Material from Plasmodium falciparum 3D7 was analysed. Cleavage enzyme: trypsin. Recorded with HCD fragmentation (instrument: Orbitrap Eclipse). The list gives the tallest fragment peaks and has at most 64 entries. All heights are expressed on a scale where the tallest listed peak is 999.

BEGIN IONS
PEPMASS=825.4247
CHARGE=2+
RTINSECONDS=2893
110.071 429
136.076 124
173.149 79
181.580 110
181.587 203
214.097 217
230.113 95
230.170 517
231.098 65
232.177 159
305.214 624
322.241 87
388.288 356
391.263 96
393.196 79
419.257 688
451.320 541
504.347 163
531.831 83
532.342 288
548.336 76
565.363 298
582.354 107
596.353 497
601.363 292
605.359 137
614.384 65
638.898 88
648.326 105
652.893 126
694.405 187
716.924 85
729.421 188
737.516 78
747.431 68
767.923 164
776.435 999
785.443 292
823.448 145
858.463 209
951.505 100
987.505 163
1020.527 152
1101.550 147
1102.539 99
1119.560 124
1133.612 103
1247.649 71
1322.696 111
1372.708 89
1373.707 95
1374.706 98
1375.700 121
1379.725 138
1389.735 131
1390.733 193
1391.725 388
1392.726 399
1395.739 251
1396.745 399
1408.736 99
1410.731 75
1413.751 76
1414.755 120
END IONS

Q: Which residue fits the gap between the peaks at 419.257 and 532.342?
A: The peaks are 113.085 apart, matching leucine or isoleucine (L/I) with residue mass 113.084.

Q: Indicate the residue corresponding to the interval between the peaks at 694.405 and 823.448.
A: Measured gap 129.043 versus residue mass 129.043: a match to glutamate (E).

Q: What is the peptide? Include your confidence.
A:
1. (+304.21)-NLS(+79.97)QEENK(+304.21) (99%)

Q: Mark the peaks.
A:
776.44	precursor-98(2+)
419.26	b1
305.21	whole tag
451.32	y1
565.36	y2
601.36	b3-98
532.34	b2
858.46	b5-98
729.42	b4-98
694.41	y3
504.35	a2
987.51	b6-98
1020.53	y6-98
1101.55	b7-98
823.45	y4
1133.61	y7-98
951.51	y5
391.26	a1
548.34	y2-17

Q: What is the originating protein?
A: Major facilitator superfamily domain-containing protein, putative (PF3D7_1203400, Q8I611), residues 738 to 745.

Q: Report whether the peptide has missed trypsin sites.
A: The peptide contains none.

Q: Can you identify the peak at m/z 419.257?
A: The m/z 419.257 peak is b1, meaning the first residue (N), charge 1+.

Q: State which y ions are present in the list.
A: y1, y2, y3, y4 and y5.